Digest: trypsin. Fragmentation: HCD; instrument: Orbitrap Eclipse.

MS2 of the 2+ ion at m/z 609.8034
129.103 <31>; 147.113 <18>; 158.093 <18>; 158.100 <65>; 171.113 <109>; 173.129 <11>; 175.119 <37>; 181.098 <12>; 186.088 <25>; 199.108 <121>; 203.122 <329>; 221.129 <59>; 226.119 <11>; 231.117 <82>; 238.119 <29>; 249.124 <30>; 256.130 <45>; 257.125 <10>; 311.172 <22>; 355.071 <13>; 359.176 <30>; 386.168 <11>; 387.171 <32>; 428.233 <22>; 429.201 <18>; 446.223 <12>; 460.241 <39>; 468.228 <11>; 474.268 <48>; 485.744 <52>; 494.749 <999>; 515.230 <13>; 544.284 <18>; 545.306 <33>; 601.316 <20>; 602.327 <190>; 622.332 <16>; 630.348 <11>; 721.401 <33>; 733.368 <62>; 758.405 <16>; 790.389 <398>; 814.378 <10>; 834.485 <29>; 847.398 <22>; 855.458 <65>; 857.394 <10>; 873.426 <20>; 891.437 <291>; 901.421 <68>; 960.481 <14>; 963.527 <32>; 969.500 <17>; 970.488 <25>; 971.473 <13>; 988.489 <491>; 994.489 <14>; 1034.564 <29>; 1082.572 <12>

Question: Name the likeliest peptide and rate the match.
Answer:
1) MVPTGMGAGLER 99%

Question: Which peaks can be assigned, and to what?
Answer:
158.093: y1-NH3
171.113: GL internal
175.119: y1
181.098: PT-H2O internal
186.088: GAG internal
199.108: PT internal
203.122: a2
231.117: b2
238.119: PTG-H2O internal
256.130: PTG internal
387.171: PTGM internal
446.223: y9^2
468.228: b5-H2O
474.268: y4
485.744: y10-H2O^2
494.749: y10^2
515.230: PTGMGA internal
544.284: y11^2
545.306: y5
602.327: y6
733.368: y7
790.389: y8
873.426: y9-H2O
891.437: y9
970.488: y10-H2O
988.489: y10

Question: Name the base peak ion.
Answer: m/z 494.749 is identified as y10^2, representing the last 10 residues (PTGMGAGLER), charge 2+.

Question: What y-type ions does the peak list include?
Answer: y1, y4, y5, y6, y7, y8, y9, y10 and y11.